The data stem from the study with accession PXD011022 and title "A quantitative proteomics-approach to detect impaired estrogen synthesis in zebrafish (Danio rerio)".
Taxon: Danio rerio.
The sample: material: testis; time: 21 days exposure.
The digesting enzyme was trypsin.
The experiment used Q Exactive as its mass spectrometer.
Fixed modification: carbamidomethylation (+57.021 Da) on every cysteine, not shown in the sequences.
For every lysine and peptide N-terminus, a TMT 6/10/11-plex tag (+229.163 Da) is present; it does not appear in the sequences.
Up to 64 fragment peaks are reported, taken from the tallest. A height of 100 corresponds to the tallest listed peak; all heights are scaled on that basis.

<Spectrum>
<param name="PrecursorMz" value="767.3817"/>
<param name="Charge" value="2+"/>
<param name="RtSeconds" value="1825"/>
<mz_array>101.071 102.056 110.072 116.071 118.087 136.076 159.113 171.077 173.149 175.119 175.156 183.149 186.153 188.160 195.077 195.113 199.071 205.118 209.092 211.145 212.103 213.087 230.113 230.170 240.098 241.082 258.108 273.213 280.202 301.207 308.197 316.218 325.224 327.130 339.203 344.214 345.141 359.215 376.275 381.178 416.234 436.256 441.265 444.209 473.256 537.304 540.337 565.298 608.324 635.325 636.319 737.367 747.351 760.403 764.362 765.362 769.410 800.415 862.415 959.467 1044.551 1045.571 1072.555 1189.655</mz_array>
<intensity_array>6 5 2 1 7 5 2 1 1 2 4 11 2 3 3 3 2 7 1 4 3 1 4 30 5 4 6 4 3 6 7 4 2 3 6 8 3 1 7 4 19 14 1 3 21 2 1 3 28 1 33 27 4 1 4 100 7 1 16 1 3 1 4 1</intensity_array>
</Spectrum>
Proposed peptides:
#1 ADGYEPPIQESV	high, 99%
Formula: C65[13C]4H105N14[15N]O24 | Share of listed intensity explained: 84% | Bond coverage: 10 of 11 | Neutral mass: 1532.749 Da
Assigned peaks: 118.087 y1; 205.118 y2; 769.410 y7; 301.207 b1; 416.234 b2; 473.256 b3; 636.319 b4; 765.362 b5; 862.415 b6; 959.467 b7; 1072.555 b8; 444.209 y4-H2O; 747.351 b5-H2O; 273.213 a1; 608.324 a4; 737.367 a5; 1044.551 a8; 183.149 internal PI-CO; 195.113 internal PP; 211.145 internal PI; 230.113 internal QE-CO; 240.098 internal QE-H2O; 258.108 internal QE; 308.197 internal PPI; 327.130 internal QES-H2O; 339.203 internal PIQ; 345.141 internal QES; 436.256 internal PPIQ; 565.298 internal PPIQE; 101.071 immonium Q; 102.056 immonium E; 136.076 immonium Y; 230.170 tag ion